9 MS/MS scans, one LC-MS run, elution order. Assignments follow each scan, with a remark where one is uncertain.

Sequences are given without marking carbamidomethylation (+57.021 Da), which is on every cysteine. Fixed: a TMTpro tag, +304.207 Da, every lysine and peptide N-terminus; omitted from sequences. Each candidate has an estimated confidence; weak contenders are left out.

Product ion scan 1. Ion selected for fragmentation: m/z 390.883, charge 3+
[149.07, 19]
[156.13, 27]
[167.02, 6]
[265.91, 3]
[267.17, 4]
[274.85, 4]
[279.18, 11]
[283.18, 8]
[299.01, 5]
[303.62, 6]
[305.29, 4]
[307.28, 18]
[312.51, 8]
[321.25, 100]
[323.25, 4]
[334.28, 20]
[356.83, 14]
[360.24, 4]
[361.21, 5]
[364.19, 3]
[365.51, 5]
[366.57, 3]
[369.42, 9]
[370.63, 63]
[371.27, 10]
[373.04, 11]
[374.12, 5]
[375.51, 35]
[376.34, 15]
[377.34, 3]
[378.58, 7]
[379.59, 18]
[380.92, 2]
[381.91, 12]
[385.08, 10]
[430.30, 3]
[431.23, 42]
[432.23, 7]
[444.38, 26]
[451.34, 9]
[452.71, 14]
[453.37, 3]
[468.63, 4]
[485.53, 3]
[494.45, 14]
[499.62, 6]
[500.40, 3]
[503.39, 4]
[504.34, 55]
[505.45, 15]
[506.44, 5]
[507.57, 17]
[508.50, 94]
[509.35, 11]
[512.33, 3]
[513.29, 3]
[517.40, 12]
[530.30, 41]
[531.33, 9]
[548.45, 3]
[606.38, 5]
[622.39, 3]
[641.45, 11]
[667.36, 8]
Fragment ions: no assignments
Rank 1: not identified

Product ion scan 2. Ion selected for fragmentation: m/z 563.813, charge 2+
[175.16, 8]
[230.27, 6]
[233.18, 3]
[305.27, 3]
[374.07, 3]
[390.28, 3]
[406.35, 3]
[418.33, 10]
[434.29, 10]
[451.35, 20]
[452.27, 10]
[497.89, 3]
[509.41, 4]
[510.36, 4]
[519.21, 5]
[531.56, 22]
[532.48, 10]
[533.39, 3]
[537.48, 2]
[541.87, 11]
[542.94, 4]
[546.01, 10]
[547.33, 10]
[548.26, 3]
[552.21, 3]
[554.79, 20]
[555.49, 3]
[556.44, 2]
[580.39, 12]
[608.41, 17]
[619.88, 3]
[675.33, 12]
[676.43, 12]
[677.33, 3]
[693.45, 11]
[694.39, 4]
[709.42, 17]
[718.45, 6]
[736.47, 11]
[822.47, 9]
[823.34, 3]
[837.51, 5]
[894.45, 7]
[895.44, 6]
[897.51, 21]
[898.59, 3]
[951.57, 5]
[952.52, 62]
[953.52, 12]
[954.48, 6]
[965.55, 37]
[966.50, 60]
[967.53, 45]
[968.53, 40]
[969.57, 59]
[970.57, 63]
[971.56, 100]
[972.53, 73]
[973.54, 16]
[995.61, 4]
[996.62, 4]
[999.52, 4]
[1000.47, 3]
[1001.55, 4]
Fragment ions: y1 +R at 175.16, y4 +QTD at 519.21, y6 +GV at 675.33, b1 +F at 452.27, b2 +G at 509.41, b3 +V at 608.41, b4 +Q at 736.47, b5 +T at 837.51, b6 +D at 952.52, b4-H2O at 718.45, a3 at 580.39, prec-H2O²⁺ at 554.79, b6+i at 953.52
Rank 1: FGVQTDR [40%] or FGVQSER [20%]
The evidence is split between these peptides.

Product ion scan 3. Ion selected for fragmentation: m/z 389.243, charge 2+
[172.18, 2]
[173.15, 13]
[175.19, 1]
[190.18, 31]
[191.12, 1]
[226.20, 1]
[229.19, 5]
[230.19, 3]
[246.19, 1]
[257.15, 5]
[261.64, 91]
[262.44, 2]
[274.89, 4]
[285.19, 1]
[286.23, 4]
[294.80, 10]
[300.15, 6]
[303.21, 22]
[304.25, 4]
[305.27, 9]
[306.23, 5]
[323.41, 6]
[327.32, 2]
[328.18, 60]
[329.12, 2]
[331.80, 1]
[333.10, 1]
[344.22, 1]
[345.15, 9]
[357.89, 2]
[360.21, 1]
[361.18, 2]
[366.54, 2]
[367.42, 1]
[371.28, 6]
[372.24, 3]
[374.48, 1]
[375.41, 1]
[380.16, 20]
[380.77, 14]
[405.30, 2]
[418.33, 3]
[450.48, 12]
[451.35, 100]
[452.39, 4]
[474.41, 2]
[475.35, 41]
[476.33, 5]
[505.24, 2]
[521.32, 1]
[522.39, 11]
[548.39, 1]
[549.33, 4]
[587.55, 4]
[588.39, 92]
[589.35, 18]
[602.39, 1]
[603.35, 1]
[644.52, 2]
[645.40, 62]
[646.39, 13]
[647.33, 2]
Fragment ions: no assignments
Rank 1: not identified

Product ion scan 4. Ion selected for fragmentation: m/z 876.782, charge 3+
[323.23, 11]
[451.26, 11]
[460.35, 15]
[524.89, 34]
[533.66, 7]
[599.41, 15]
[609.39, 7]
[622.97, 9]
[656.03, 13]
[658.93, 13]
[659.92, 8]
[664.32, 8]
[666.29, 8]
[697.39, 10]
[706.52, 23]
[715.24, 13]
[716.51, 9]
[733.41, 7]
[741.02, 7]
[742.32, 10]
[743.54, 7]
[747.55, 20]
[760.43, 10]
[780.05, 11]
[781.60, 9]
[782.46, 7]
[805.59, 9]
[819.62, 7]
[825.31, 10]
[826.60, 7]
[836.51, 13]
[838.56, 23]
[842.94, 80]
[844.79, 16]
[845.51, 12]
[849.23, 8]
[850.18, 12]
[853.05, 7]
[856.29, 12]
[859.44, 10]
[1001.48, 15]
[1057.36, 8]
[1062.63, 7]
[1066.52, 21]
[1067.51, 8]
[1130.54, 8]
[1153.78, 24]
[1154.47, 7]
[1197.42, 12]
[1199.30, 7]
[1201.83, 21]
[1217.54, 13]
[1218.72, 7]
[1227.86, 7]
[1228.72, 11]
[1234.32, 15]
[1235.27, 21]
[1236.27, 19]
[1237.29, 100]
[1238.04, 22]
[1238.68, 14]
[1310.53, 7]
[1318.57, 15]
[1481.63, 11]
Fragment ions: no assignments
Rank 1: not identified

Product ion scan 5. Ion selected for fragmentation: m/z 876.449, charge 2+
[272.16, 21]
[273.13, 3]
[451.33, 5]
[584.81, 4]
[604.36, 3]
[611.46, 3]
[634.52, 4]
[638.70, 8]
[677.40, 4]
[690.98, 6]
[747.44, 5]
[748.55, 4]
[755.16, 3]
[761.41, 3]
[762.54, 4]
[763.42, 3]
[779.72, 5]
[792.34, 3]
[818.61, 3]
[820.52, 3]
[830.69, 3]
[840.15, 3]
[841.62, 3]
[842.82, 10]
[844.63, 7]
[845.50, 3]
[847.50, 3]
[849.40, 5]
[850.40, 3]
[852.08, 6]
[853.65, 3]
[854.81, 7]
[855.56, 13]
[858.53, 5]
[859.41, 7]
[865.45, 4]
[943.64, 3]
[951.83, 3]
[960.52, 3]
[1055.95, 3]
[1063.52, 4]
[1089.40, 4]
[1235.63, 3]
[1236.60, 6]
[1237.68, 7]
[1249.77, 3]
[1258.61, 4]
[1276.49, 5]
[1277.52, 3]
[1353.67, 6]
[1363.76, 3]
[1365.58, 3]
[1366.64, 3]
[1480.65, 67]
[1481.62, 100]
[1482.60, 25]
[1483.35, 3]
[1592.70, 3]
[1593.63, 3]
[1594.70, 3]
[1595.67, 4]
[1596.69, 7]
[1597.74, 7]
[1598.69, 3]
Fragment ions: no assignments
Rank 1: unknown

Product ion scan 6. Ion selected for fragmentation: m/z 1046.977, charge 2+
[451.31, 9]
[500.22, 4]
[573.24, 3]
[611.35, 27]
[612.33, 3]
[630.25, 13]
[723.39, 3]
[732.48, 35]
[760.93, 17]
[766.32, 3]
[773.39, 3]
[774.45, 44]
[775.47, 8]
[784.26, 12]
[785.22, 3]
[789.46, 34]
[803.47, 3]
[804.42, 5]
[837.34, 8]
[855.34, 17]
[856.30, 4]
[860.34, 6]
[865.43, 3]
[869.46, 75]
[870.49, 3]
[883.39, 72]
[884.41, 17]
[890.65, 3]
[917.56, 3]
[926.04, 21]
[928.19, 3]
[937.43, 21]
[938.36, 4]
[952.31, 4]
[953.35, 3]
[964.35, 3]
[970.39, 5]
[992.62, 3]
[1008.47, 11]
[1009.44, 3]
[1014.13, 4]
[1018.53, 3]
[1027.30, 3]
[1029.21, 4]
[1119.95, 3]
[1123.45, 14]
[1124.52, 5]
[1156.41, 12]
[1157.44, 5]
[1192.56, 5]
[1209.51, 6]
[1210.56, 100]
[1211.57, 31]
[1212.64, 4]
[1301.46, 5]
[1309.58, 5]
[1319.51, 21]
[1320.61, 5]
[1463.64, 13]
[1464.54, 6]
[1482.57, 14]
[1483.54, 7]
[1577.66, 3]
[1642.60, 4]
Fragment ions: no assignments
Rank 1: unknown

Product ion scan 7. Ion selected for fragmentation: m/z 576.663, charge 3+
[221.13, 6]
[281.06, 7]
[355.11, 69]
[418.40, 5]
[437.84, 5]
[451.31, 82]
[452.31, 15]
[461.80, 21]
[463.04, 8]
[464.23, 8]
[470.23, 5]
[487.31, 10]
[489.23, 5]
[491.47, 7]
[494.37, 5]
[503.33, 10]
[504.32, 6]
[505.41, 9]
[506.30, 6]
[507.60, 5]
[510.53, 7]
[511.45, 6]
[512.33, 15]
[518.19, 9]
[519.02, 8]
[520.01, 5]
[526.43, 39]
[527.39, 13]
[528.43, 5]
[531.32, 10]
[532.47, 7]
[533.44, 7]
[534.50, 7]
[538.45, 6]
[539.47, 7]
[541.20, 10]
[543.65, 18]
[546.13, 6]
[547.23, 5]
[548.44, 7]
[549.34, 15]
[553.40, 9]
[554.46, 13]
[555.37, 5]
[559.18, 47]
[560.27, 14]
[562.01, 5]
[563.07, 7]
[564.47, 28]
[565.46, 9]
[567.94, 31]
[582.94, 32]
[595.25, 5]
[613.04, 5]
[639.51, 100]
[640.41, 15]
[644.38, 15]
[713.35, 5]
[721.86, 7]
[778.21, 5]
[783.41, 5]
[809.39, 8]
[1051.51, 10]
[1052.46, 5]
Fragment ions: y1 +K at 451.31, y2 +L at 564.47, b4 at 809.39, b5²⁺ +L at 461.80, b6 +E at 1051.51, b7²⁺ +L at 582.94, b8²⁺ +L at 639.51, y1+i at 452.31, y2+i at 565.46, b6+i at 1052.46
Rank 1: EEDMLELLK [70%]

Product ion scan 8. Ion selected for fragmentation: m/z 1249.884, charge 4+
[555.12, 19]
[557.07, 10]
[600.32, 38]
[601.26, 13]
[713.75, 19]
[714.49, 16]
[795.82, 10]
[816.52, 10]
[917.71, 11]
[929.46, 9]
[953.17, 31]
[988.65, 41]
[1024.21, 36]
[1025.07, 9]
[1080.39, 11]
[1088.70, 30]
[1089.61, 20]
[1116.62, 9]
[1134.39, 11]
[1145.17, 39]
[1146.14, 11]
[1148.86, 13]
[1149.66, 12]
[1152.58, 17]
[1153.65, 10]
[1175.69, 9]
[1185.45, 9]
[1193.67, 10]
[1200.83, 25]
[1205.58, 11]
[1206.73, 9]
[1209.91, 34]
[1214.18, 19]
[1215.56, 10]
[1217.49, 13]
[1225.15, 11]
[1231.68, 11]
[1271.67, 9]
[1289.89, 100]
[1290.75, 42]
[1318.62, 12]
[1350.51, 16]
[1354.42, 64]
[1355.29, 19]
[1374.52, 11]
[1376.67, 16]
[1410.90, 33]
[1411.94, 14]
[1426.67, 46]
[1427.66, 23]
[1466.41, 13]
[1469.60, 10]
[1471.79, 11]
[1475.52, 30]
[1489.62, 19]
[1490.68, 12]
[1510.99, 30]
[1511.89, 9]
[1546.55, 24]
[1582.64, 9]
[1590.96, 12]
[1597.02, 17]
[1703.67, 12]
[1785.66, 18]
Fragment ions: no assignments
Rank 1: unknown

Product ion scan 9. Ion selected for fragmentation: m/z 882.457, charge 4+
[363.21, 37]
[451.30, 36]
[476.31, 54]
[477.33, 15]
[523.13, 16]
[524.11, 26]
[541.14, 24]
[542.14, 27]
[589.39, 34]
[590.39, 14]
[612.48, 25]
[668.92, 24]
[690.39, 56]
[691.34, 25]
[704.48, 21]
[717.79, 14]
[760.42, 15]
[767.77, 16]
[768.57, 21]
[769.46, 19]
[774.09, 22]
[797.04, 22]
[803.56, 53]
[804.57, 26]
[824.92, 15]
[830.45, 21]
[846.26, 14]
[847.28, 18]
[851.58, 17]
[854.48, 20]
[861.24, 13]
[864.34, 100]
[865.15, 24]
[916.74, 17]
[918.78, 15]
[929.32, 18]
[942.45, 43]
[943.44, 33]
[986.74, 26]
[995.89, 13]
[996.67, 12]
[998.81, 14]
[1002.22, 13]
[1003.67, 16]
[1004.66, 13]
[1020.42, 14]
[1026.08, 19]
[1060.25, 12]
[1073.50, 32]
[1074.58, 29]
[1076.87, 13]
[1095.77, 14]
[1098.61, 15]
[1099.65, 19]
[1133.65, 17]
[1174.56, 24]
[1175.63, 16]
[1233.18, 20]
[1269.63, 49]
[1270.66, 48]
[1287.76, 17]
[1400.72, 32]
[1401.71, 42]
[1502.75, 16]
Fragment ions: no assignments
Rank 1: no peptide assigned

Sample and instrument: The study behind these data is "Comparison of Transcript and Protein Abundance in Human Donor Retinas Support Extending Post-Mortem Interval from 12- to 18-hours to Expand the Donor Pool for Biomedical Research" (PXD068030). The biological source of the sample is Homo sapiens. Sample conditions: material: retina (macular punch inferior to fovea); mixed in multiplex: post-mortem interval 12 h and 18 h, 7 donors; fraction: high pH fraction 22% acetonitrile. Digestion protease: trypsin. The measurements used Orbitrap Eclipse as the mass spectrometer and CID for fragmentation. Fragment m/z values are accurate only to about 0.5.